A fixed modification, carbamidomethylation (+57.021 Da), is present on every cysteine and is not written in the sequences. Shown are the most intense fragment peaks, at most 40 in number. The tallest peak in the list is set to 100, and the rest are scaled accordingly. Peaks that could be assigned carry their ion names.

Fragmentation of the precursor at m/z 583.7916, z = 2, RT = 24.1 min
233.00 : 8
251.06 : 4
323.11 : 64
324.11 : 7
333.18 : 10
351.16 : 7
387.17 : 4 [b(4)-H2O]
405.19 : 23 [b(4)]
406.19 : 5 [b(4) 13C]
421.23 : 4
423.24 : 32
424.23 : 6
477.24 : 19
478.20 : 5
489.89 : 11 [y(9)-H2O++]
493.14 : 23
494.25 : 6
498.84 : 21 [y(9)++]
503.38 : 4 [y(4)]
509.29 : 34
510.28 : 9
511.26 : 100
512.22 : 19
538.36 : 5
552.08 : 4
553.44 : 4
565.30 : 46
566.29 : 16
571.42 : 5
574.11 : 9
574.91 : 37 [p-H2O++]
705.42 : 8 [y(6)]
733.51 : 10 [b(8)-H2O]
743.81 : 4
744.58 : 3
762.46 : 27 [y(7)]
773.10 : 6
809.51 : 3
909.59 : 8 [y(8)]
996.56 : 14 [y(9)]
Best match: VASFGDSSQLR (very strong)
Formula: C49H79N15O18
Monoisotopic mass: 1165.5728 Da
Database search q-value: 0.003
Protein: Serine protease Do-like HtrB (htrB, Q9R9I1)
Observed mass: 1165.569 Da
Stretches of unproven order: V1-A2, D6-S7, S8-R11

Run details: Sample from Bacillus subtilis subsp. subtilis str. 168. The sample: strain: 168 trp+; material: cells (intracellular proteins); extract: Arg-C digest; method: LTQ Orbitrap Elite, CID. Fragmentation mode: CID. Fragment tolerance: 0.5 m/z.